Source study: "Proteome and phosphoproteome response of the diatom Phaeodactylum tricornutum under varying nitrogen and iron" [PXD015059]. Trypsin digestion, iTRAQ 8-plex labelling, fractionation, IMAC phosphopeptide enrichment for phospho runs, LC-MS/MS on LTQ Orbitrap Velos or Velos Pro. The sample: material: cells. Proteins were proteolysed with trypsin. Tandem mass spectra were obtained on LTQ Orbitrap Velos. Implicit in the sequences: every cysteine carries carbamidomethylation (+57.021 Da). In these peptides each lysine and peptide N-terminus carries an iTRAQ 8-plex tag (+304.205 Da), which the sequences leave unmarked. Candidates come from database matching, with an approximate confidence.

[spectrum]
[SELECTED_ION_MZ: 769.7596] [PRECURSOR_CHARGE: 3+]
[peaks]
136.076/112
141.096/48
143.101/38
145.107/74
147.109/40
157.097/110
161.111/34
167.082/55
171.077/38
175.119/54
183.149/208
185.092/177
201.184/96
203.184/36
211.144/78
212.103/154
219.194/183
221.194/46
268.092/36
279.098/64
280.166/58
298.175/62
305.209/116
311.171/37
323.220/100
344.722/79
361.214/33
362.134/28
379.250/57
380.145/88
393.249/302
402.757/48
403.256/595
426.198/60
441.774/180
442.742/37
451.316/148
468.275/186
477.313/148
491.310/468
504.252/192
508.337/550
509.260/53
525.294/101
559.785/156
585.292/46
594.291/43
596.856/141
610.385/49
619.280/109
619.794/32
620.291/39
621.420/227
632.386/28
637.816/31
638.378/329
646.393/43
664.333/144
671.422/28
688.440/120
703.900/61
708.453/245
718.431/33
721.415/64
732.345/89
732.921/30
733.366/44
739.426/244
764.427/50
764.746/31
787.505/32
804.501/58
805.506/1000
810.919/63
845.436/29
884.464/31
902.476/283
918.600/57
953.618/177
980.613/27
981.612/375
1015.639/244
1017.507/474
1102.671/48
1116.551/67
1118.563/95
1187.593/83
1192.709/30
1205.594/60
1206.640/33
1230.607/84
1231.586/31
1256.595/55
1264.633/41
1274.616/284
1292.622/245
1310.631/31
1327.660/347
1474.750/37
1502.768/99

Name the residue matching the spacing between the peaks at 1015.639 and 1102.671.
Gap of 87.032 observed, consistent with residue mass 87.032 for serine (S).

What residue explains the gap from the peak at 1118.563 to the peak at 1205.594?
Observed difference: 87.031. Matching residue: serine (S). Residue mass: 87.032.

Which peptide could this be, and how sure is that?
YGITYDTSSPLPSLGK - very strong

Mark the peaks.
136.076 imm Y
157.097 int(SP-CO)
167.082 int(SP-H2O)
183.149 int(PL-CO)
185.092 int(SP)
211.144 int(PL)
279.098 int(YD)
280.166 int(SPL-H2O)
298.175 int(SPL)
305.209 tag ion
362.134 int(TYD-H2O)
380.145 int(TYD)
403.256 y5++
451.316 y1
468.275 b1
491.310 y2-NH3
508.337 y2
525.294 b2
610.385 a3
621.420 y3
638.378 b3
708.453 y4
721.415 b4-H2O
739.426 b4
805.506 y5
1015.639 y7
1017.507 b6
1102.671 y8
1118.563 b7
1187.593 b8-H2O
1205.594 b8
1264.633 a9
1274.616 b9-H2O
1292.622 b9
1502.768 b11

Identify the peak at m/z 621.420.
At m/z 621.420 the ion is y3, which denotes the last 3 residues (LGK), charge 1+.

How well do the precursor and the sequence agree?
Since the calculated m/z is 769.7613, the error works out to -2.2 ppm.

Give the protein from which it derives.
Nuclear pore complex protein Nup155 (PHATRDRAFT_35311, B7FY57), residues 780 to 795.